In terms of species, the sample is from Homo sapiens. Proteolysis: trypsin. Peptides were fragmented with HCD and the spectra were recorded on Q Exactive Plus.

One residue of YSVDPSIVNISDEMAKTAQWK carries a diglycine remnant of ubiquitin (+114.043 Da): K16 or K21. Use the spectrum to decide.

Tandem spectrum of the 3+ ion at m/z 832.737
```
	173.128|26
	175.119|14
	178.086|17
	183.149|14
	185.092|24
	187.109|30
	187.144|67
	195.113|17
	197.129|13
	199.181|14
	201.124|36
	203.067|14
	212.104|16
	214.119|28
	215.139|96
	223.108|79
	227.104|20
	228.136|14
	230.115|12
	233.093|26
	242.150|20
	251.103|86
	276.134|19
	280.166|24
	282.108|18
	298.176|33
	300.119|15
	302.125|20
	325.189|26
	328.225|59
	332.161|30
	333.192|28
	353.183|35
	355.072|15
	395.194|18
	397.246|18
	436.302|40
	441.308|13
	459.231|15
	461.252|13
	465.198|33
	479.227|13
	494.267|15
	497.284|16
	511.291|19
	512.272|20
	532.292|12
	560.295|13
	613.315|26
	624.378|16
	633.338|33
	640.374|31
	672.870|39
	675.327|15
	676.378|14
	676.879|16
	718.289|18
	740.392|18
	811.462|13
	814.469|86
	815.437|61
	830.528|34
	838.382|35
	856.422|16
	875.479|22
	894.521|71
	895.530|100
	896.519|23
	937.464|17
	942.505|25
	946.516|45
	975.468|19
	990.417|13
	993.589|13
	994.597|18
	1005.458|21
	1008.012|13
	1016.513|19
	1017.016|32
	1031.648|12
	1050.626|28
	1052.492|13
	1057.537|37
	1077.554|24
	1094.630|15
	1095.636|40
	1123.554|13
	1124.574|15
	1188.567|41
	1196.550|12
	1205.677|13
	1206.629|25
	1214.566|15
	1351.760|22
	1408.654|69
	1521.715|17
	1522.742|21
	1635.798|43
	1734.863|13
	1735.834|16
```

y2+ at 333.192, y3+ at 461.252 and y5+ at 633.338 can be matched with the modification on K16, but not with it on K21. Modification site K16, peptide YSVDPSIVNISDEMAK[GG]TAQWK.

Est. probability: 99%
Peak labels: y2+ = 333.192 | y3+ = 461.252 | y4+ = 532.292 | y5+ = 633.338 | y6+ = 875.479 | y7+ = 946.516 | y8+ = 1077.554 | y11+ = 1408.654 | y12+ = 1521.715 | y13+ = 1635.798 | y14+ = 1734.863 | y17++ = 1016.513 | y19++ = 1123.554 | b2+ = 251.103 | b4+ = 465.198 | b9+ = 975.468 | y9-H2O+ = 1188.567 | y17-NH3++ = 1008.012 | b2-H2O+ = 233.093 | b3-H2O+ = 332.161 | a2+ = 223.108 | internal PSI-H2O = 280.166 | internal DPS-H2O = 282.108 | internal PSI = 298.176 | internal DPS = 300.119 | internal PSIV = 397.246 | internal PSIVN = 511.291 | y17++ 13C = 1017.016